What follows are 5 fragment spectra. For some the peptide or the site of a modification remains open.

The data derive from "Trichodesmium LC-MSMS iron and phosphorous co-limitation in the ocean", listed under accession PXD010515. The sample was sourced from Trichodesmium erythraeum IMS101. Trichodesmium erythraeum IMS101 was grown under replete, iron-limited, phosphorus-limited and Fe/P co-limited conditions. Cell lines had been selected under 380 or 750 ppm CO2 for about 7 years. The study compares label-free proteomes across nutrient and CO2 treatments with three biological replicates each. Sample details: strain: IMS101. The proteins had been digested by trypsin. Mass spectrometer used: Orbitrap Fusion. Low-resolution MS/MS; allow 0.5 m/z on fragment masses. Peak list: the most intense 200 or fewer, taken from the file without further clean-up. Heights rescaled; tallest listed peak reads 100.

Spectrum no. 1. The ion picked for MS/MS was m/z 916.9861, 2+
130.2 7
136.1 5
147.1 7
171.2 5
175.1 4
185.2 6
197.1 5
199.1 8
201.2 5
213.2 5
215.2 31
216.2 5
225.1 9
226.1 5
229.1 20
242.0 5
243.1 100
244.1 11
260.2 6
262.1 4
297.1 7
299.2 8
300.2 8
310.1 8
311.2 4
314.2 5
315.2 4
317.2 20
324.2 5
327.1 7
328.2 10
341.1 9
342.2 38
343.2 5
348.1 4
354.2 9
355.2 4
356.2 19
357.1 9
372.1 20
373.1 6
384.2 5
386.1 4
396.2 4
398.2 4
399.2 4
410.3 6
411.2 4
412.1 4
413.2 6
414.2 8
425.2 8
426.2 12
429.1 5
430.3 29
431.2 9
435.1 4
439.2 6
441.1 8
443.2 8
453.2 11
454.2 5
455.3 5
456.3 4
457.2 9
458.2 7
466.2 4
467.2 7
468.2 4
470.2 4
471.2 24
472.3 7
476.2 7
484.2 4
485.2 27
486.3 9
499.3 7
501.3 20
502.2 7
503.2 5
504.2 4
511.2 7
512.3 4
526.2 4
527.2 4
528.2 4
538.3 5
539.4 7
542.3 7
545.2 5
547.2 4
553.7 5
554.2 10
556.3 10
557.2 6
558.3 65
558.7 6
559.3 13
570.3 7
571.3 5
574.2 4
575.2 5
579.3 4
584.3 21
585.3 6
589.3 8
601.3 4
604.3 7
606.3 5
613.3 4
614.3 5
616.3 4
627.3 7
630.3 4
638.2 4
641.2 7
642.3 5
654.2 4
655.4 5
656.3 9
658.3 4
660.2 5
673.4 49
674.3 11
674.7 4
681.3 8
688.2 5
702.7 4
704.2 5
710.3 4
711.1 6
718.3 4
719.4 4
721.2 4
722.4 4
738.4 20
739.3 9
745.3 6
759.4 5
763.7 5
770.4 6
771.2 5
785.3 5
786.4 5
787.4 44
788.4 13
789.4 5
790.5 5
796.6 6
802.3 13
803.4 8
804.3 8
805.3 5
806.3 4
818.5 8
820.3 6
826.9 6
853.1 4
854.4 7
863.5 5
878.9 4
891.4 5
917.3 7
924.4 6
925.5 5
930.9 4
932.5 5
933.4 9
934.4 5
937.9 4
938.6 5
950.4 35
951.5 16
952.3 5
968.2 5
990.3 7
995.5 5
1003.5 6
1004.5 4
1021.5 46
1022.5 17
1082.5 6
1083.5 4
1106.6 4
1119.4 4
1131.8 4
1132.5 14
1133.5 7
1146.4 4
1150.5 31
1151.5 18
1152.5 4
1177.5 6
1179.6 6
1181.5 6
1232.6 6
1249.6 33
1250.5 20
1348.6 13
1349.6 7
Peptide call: LEIEVVEAYNN(deam)GALGIK
Assignment confidence: 85%
Elemental formula: C82H133N19O28; Monoisotopic mass: 1831.9567 Da; Backbone bonds with an ion: 15 of 16; Precursor neutral mass: 1831.958 Da
Fragment ions: {"147.1": "y1+ +K", "260.2": "y2+ +I", "317.2": "y3+ +G", "430.3": "y4+ +L", "501.3": "y5+ +A", "558.3": "y6+ +G", "673.4": "y7+ +N(deam)", "787.4": "y8+ +N", "950.4": "y9+ +Y", "1021.5": "y10+ +A", "1150.5": "y11+ +E", "1249.6": "y12+ +V", "1348.6": "y13+ +V", "243.1": "b2+ +LE", "356.2": "b3+ +I", "485.2": "b4+ +E", "584.3": "b5+ +V", "299.2": "y3-H2O+", "484.2": "y5-NH3+", "656.3": "y7-NH3+", "933.4": "y9-NH3+", "1132.5": "y11-H2O+", "1232.6": "y12-NH3+", "225.1": "b2-H2O+", "467.2": "b4-H2O+", "215.2": "a2+", "328.2": "a3+", "457.2": "a4+", "556.3": "a5+", "136.1": "immonium Y", "431.2": "y4+ M+1", "486.3": "b4+ M+1", "502.2": "y5+ M+1", "585.3": "b5+ M+1", "674.3": "y7+ M+1", "788.4": "y8+ M+1", "934.4": "y9-NH3+ M+1", "951.5": "y9+ M+1", "1022.5": "y10+ M+1", "1151.5": "y11+ M+1", "1250.5": "y12+ M+1", "1349.6": "y13+ M+1"}

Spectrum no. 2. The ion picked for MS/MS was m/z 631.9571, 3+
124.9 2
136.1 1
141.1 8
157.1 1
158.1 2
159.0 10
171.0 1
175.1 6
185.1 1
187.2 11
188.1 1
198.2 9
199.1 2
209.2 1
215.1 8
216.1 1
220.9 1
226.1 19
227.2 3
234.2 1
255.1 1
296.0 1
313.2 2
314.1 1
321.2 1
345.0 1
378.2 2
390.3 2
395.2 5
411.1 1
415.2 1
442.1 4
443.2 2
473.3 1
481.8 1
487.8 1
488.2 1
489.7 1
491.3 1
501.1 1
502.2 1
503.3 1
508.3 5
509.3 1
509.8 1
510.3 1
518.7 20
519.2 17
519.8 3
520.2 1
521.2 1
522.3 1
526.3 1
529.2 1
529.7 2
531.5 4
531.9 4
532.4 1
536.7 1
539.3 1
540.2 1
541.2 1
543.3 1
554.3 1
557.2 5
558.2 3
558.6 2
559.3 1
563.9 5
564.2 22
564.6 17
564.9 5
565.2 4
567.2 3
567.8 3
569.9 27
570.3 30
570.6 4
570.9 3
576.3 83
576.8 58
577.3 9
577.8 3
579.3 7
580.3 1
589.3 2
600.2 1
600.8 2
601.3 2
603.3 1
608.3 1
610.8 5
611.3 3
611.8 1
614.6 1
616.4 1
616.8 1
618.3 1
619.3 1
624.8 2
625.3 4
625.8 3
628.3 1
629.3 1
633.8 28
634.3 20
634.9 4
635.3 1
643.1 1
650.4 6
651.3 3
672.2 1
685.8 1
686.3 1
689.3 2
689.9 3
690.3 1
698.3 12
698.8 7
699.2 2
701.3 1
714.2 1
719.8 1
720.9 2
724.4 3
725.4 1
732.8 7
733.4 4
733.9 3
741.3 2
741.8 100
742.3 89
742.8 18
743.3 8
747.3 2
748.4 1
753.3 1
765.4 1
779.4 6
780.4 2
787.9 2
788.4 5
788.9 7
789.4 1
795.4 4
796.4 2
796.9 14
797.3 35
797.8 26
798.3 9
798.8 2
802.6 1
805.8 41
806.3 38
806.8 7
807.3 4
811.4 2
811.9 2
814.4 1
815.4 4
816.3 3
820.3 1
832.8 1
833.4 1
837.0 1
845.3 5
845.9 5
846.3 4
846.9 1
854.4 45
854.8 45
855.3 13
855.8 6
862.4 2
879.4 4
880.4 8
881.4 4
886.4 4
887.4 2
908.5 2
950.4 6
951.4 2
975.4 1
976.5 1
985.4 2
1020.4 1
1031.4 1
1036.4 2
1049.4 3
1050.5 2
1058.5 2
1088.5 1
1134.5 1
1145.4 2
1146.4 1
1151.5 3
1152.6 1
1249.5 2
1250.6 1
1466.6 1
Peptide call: GEPQSEN(deam)DRTEAALGYR
Assignment confidence: 98%
Elemental formula: C77H120N24O32; Monoisotopic mass: 1892.8500 Da; Backbone bonds with an ion: 14 of 16; Precursor neutral mass: 1892.849 Da
Fragment ions: {"175.1": "y1+ +R", "198.2": "y3++ +GY", "508.3": "y4+ +L", "579.3": "y5+ +A", "650.4": "y6+ +A", "779.4": "y7+ +E", "880.4": "y8+ +T", "518.7": "y9++ +R", "1151.5": "y10+ +D", "576.3": "y10++", "634.3": "y11++ +N(deam)", "698.3": "y12++ +E", "741.8": "y13++ +S", "805.8": "y14++ +Q", "854.8": "y15++ +P", "570.3": "y15+++", "187.2": "b2+ +GE", "378.2": "y3-NH3+", "796.9": "y14-H2O++", "611.3": "b6-NH3+", "159.0": "a2+", "509.3": "y4+ M+1", "580.3": "y5+ M+1", "651.3": "y6+ M+1", "780.4": "y7+ M+1", "881.4": "y8+ M+1", "1152.6": "y10+ M+1"}

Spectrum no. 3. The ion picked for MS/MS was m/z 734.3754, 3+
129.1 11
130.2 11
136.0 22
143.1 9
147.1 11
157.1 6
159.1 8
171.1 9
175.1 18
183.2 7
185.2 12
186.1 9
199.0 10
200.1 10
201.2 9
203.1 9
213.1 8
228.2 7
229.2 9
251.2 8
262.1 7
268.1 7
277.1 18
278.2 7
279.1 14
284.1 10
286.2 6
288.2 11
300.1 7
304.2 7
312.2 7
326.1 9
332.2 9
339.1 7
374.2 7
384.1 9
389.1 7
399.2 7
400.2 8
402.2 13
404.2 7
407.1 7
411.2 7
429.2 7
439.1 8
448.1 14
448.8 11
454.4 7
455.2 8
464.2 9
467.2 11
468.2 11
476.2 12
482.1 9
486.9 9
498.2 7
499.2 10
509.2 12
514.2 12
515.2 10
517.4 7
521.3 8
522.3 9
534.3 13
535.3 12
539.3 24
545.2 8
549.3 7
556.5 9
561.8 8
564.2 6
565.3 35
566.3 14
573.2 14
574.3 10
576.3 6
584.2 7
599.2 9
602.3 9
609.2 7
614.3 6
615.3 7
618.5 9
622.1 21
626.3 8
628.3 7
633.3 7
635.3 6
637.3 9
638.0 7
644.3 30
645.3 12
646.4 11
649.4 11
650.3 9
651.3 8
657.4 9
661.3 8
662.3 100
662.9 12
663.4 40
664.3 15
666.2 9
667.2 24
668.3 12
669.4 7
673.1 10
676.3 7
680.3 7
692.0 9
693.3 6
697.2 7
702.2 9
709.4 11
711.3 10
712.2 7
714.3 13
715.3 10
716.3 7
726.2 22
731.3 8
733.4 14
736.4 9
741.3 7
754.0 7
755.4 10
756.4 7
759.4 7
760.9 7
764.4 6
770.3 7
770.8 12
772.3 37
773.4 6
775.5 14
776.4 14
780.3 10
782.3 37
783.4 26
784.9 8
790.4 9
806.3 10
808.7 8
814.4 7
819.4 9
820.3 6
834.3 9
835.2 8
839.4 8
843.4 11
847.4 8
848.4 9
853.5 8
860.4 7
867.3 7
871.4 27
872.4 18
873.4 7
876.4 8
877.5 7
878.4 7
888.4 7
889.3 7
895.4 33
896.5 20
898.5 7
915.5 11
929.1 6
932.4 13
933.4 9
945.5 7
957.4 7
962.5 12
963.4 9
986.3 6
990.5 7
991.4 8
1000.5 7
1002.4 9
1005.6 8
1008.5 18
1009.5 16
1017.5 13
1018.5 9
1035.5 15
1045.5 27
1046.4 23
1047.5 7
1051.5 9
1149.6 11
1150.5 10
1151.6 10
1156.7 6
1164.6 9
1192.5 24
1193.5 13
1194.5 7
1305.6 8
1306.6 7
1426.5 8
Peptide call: unassigned
Precursor neutral mass: 2200.104 Da

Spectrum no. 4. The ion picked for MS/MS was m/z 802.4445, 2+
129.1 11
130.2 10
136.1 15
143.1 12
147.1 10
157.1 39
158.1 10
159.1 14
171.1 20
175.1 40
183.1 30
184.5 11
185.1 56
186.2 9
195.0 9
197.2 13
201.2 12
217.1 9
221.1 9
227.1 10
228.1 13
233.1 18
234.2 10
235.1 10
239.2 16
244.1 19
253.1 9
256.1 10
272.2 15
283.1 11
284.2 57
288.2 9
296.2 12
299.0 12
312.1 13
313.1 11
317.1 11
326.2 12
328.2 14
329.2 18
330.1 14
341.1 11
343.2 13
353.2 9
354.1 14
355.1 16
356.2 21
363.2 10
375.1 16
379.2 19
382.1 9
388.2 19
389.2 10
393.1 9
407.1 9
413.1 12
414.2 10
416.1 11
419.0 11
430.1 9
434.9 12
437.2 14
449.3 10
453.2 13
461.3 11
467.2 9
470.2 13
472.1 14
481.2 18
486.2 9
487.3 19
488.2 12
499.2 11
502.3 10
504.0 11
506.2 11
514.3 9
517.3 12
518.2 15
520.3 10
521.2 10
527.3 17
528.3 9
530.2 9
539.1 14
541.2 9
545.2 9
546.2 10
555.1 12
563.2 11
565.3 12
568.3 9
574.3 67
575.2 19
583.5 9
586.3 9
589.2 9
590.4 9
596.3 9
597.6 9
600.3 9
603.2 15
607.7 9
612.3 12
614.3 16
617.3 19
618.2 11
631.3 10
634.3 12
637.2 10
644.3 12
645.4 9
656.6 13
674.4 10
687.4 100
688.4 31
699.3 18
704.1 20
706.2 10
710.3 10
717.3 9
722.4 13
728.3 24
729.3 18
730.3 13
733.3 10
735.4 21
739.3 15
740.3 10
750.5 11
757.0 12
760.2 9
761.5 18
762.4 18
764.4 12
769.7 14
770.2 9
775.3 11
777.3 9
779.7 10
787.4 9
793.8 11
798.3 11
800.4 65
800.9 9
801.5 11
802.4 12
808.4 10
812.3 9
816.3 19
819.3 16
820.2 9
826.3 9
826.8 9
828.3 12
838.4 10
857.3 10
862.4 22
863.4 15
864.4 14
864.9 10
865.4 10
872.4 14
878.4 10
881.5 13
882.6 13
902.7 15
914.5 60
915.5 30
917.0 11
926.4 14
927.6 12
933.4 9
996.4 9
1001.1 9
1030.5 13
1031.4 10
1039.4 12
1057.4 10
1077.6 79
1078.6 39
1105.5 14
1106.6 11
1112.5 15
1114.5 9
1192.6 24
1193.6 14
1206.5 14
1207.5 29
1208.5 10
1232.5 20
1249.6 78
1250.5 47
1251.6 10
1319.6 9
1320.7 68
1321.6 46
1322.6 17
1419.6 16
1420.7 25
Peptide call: AIVAGDYNILSVNVR
Assignment confidence: 99%
Elemental formula: C71H118N20O22; Monoisotopic mass: 1602.8730 Da; Backbone bonds with an ion: 12 of 14; Precursor neutral mass: 1602.874 Da; Specificity: one end was not made by the enzyme
Fragment ions: {"175.1": "y1+ +R", "388.2": "y3+ +NV", "487.3": "y4+ +V", "574.3": "y5+ +S", "687.4": "y6+ +L", "800.4": "y7+ +I", "914.5": "y8+ +N", "1077.6": "y9+ +Y", "1192.6": "y10+ +D", "1249.6": "y11+ +G", "1320.7": "y12+ +A", "1419.6": "y13+ +V", "185.1": "b2+ +AI", "284.2": "b3+ +V", "355.1": "b4+ +A", "527.3": "b6+ +GD", "1030.5": "b10+", "157.1": "a2+", "256.1": "y2-H2O+ or a3+", "136.1": "immonium Y", "575.2": "y5+ M+1", "688.4": "y6+ M+1", "915.5": "y8+ M+1", "1031.4": "b10+ M+1", "1078.6": "y9+ M+1", "1193.6": "y10+ M+1", "1250.5": "y11+ M+1", "1321.6": "y12+ M+1"}

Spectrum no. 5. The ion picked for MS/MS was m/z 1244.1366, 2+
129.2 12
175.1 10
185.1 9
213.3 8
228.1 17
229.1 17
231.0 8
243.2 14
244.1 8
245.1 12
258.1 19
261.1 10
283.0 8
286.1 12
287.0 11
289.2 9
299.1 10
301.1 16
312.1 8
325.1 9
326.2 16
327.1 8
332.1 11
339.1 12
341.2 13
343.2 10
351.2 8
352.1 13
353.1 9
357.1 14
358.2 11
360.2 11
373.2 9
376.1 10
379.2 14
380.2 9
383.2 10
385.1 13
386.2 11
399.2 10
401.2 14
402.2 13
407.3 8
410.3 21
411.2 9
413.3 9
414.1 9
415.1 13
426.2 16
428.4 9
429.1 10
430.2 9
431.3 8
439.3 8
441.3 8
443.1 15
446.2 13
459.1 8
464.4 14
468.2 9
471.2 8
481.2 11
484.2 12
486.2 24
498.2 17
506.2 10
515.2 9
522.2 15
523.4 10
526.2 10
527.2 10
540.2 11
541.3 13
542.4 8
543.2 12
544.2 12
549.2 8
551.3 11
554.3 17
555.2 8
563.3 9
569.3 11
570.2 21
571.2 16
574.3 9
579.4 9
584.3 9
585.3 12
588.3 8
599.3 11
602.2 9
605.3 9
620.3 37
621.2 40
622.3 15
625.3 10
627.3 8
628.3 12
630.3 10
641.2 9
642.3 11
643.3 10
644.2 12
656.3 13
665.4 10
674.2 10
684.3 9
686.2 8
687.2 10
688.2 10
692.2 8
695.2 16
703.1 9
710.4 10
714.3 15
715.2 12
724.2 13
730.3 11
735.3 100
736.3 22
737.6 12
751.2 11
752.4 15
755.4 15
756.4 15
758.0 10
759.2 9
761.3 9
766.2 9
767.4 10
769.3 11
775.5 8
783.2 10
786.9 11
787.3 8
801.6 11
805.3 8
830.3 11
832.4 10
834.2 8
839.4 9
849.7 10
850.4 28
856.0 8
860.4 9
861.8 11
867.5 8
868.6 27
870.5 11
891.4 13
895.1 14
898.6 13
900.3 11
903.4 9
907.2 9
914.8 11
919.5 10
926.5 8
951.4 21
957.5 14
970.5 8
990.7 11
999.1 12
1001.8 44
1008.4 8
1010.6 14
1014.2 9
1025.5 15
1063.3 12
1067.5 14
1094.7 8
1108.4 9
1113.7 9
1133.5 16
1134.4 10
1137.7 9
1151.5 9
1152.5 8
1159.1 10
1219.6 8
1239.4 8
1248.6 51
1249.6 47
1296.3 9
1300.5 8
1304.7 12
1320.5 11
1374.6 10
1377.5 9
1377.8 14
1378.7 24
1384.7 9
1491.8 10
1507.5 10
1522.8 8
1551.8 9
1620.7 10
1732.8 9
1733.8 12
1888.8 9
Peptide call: ADALDLGVIELEPTVTN(deam)DQIGFR
Assignment confidence: 85%
Other possibilities: ADALDLGVIELEPTVTNDQ(deam)IGFR (prob. 15%)
The site of the modification is ambiguous.
Elemental formula: C109H175N27O39; Monoisotopic mass: 2486.2540 Da; Backbone bonds with an ion: 14 of 22; Precursor neutral mass: 2486.259 Da
Fragment ions (best match): {"175.1": "y1+ +R", "379.2": "y3+ +GF", "620.3": "y5+ +QI", "735.3": "y6+ +D", "850.4": "y7+ +N(deam)", "951.4": "y8+ +T", "1151.5": "y10+ +TV", "1248.6": "y11+ +P", "1732.8": "y15+", "1001.8": "y18++ +LGV", "258.1": "b3+ +ADA", "486.2": "b5+ +LD", "599.3": "b6+ +L", "656.3": "b7+ +G", "755.4": "b8+ +V", "868.6": "b9+ +I", "832.4": "y7-H2O+", "1133.5": "y10-H2O+", "468.2": "b5-H2O+", "343.2": "a4+", "628.3": "a7+", "736.3": "y6+ M+1", "1134.4": "y10-H2O+ M+1", "1152.5": "y10+ M+1", "1249.6": "y11+ M+1"}